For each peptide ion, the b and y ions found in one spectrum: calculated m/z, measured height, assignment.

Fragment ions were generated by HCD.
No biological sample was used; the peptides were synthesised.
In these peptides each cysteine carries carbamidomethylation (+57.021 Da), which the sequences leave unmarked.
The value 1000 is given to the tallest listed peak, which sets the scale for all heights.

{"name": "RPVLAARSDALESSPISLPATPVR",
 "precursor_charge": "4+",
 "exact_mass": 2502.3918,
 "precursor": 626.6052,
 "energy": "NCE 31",
 "msms": [[175.119, 40, "y1"], [320.692, 240, "y6^2+"], [371.240, 50, "y3"], [427.242, 20, "b12^3+"], [472.288, 70, "y4"], [483.778, 40, "b9^2+"], [519.296, 50, "b10^2+"], [525.819, 10, "y10^2+"], [543.325, 90, "y5"], [575.838, 110, "b11^2+"], [584.320, 20, "b17^3+"], [640.378, 1000, "y6"], [683.875, 70, "b13^2+"], [727.392, 580, "b14^2+"], [753.462, 40, "y7"], [775.918, 20, "b15^2+"], [832.460, 90, "b16^2+"], [840.494, 170, "y8"], [875.976, 200, "b17^2+"], [932.518, 90, "b18^2+"], [953.578, 20, "y9"], [1050.631, 10, "y10"]]}

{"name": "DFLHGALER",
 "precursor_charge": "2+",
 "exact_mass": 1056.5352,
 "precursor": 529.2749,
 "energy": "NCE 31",
 "msms": [[175.119, 120, "y1"], [263.103, 310, "b2"], [304.162, 20, "y2"], [341.685, 1000, "y6^2+"], [376.187, 20, "b3"], [398.227, 250, "y7^2+"], [417.246, 40, "y3"], [471.761, 100, "y8^2+"], [488.283, 80, "y4"], [513.246, 70, "b4"], [545.304, 830, "y5"], [570.267, 30, "b5"], [641.304, 20, "b6"], [682.363, 530, "y6"], [754.388, 10, "b7"], [795.447, 110, "y7"], [883.431, 10, "b8"]]}

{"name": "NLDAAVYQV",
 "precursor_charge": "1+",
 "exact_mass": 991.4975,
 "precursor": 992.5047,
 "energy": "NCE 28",
 "msms": [[228.134, 320, "b2"], [246.145, 140, "y2"], [343.161, 180, "b3"], [409.208, 170, "y3"], [414.198, 300, "b4"], [485.235, 1000, "b5"], [508.277, 40, "y4"], [584.304, 660, "b6"], [747.367, 180, "b7"], [875.426, 80, "b8"]]}

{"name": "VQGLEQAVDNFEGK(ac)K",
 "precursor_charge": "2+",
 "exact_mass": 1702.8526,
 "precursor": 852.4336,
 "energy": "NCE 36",
 "msms": [[147.113, 150, "y1"], [228.134, 870, "b2"], [285.156, 1000, "b3"], [317.218, 290, "y2"], [374.240, 720, "y3"], [398.240, 60, "b4"], [503.282, 350, "y4"], [527.282, 40, "b5"], [650.351, 290, "y5"], [726.378, 30, "b7"], [764.394, 370, "y6"], [879.421, 450, "y7"], [978.489, 290, "y8"], [1049.526, 310, "y9"], [1177.585, 80, "y10"], [1306.627, 120, "y11"], [1419.711, 20, "y12"], [1476.733, 90, "y13"]]}

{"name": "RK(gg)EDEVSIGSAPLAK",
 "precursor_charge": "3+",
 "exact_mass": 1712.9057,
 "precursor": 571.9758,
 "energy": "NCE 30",
 "msms": [[147.113, 30, "y1"], [218.150, 50, "y2"], [322.162, 10, "b4^2+"], [378.734, 30, "y8^2+"], [386.683, 40, "b5^2+"], [399.246, 10, "b2"], [428.287, 280, "y4"], [436.217, 60, "b6^2+"], [479.733, 100, "b7^2+"], [499.324, 60, "y5"], [528.289, 20, "b3"], [536.275, 20, "b8^2+"], [586.356, 150, "y6"], [643.377, 1000, "y7"], [756.461, 190, "y8"], [772.358, 320, "b5"], [843.493, 320, "y9"], [871.427, 180, "b6"], [958.459, 230, "b7"]]}

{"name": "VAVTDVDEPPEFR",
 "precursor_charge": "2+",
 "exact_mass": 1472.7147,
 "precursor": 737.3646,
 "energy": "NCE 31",
 "msms": [[171.113, 380, "b2"], [175.119, 40, "y1"], [270.181, 120, "b3"], [322.187, 130, "y2"], [371.229, 50, "b4"], [451.230, 10, "y3"], [486.256, 110, "b5"], [548.283, 60, "y4"], [645.336, 1000, "y5"], [700.351, 10, "b7"], [774.378, 320, "y6"], [889.405, 460, "y7"], [988.473, 230, "y8"], [1103.500, 280, "y9"], [1204.548, 400, "y10"], [1303.616, 80, "y11"], [1374.654, 20, "y12"]]}

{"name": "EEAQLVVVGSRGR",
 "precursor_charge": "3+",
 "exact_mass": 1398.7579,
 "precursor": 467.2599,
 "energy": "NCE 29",
 "msms": [[259.092, 80, "b2"], [266.651, 50, "y5^2+"], [316.185, 120, "y6^2+"], [365.720, 470, "y7^2+"], [415.254, 780, "y8^2+"], [471.796, 1000, "y9^2+"], [532.295, 20, "y5"], [535.825, 410, "y10^2+"], [571.344, 710, "y11^2+"], [631.363, 20, "y6"], [635.865, 80, "y12^2+"], [730.432, 20, "y7"]]}

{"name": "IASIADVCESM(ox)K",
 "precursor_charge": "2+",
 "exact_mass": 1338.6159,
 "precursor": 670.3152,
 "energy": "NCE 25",
 "msms": [[147.113, 40, "y1"], [185.128, 560, "b2"], [272.160, 470, "b3"], [294.148, 40, "y2"], [381.180, 120, "y3"], [385.245, 100, "b4"], [456.282, 80, "b5"], [478.197, 70, "y8^2+"], [510.223, 80, "y4"], [534.739, 60, "y9^2+"], [571.309, 50, "b6"], [578.255, 200, "y10^2+"], [613.773, 70, "y11^2+"], [670.253, 360, "y5"], [769.322, 190, "y6"], [884.349, 530, "y7"], [955.386, 1000, "y8"], [1068.470, 150, "y9"], [1155.502, 460, "y10"], [1226.539, 110, "y11"]]}

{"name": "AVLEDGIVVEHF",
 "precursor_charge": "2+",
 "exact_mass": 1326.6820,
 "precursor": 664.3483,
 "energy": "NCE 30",
 "msms": [[171.113, 1000, "b2"], [284.197, 340, "b3"], [303.145, 620, "y2"], [413.239, 80, "b4"], [432.188, 370, "y3"], [528.266, 90, "b5"], [531.256, 470, "y4"], [579.295, 80, "y10^2+"], [585.288, 50, "b6"], [630.325, 570, "y5"], [698.372, 30, "b7"], [743.409, 100, "y6"], [800.430, 390, "y7"], [915.457, 840, "y8"], [1044.500, 570, "y9"], [1157.584, 530, "y10"]]}

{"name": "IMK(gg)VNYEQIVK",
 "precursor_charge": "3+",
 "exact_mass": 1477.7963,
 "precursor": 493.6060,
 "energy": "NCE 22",
 "msms": [[147.113, 150, "y1"], [244.138, 20, "b3^2+"], [245.132, 170, "b2"], [246.181, 100, "y2"], [293.673, 50, "b4^2+"], [308.687, 10, "y5^2+"], [350.694, 90, "b5^2+"], [359.265, 60, "y3"], [390.219, 140, "y6^2+"], [432.226, 60, "b6^2+"], [447.240, 90, "y7^2+"], [487.270, 50, "b3"], [487.324, 260, "y4"], [496.747, 60, "b7^2+"], [560.776, 50, "b8^2+"], [586.338, 120, "b4"], [616.366, 470, "y5"], [617.843, 1000, "y9^2+"], [666.853, 30, "b10^2+"], [683.363, 890, "y10^2+"], [700.381, 120, "b5"], [779.430, 410, "y6"], [863.444, 40, "b6"], [893.473, 180, "y7"], [992.541, 60, "y8"], [1120.546, 30, "b8"]]}

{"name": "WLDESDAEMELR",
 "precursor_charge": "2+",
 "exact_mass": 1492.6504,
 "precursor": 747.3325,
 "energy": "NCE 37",
 "msms": [[175.119, 560, "y1"], [288.203, 560, "y2"], [417.246, 100, "y3"], [548.286, 350, "y4"], [677.329, 110, "y5"], [748.366, 830, "y6"], [863.393, 290, "y7"], [950.425, 490, "y8"], [1079.467, 430, "y9"], [1194.494, 1000, "y10"], [1307.578, 280, "y11"]]}